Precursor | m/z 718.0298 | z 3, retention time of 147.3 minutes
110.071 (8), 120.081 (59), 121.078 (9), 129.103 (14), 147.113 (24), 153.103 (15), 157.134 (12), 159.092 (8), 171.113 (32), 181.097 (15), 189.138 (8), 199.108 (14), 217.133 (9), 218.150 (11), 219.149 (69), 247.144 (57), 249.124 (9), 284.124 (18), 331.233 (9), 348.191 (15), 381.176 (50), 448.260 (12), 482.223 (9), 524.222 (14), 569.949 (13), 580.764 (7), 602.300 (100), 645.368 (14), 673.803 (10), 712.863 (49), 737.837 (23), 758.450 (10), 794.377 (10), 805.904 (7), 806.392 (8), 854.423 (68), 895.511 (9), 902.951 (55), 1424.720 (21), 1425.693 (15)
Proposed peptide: VFTPPADPSETDHIWQLAK, probability 0.99
Chemical formula: C99H146N24O30
Calculated monoisotopic mass: 2151.0637 Da
Mass error: +1.8 ppm
Intensity explained: 83%
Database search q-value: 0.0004
Protein: Lipoxygenase (LOC112292633, A9U1H4)
Position in protein: 549-567
Peak labels:
602.30: y16^3
219.15: a2
854.42: y15^2
120.08: F immonium
247.14: b2
902.95: y16^2
381.18: int. PPAD
712.86: y12^2
171.11: int. TP-CO
147.11: y1
1424.72: y12
284.12: int. PAD
181.10: int. TP-H2O
348.19: b3
645.37: y5
199.11: int. TP
129.10: y1-H2O
448.26: y7^2
218.15: y2
758.45: y6
331.23: y3
249.12: int. FT
895.51: y7
110.07: H immonium
159.09: W immonium
805.90: y14^2

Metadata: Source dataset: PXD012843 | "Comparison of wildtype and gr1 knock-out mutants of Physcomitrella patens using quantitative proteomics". Derived from Physcomitrium patens. Experimental condition: material: protonema; treatment: low light; mixed genotypes: wild type background (plastid roGFP2 sensor line) and gr1 knockout. Proteolysis was carried out with trypsin. Precursors were fragmented using HCD; instrument: Q Exactive.